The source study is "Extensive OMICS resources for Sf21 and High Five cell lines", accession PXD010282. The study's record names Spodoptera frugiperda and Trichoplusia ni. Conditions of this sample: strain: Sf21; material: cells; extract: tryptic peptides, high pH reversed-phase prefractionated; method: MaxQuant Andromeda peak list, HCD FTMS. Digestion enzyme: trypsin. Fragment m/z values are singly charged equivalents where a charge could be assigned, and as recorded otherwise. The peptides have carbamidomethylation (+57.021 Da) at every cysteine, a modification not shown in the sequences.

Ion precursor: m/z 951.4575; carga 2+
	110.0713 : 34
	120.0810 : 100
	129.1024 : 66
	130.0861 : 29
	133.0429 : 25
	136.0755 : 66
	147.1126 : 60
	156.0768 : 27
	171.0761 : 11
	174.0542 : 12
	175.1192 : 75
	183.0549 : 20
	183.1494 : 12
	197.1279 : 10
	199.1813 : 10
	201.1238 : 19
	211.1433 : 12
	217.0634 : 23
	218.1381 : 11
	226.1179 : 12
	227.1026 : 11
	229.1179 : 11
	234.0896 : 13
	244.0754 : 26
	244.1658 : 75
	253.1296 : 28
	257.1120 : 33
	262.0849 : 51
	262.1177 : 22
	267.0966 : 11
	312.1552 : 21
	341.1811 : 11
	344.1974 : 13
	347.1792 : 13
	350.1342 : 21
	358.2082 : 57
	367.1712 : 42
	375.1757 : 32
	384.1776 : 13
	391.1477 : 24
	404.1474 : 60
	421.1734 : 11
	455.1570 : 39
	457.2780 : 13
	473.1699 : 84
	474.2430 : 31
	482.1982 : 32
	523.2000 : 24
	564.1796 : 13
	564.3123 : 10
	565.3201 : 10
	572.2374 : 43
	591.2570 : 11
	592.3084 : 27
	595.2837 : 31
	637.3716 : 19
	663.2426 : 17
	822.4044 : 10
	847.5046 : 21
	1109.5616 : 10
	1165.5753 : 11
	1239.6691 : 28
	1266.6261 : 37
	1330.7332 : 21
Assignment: [Formyl]-DLM[Oxidation]CVLQEANQVVNPK
Probability correct: 90%
Modified residues: formylation on the N-terminus and oxidation on M3
Bond coverage: 8 of 15
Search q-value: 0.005
What each peak is:
129.1024	y1-H2O
130.0861	y1-NH3
133.0429	Imm-C(cam)
147.1126	y1
229.1179	a2
244.1658	y2
257.1120	b2
341.1811	y3-NH3
358.2082	y3
404.1474	b3
457.2780	y4
564.1796	b4
663.2426	b5
1109.5616	y10-NH3
1239.6691	y11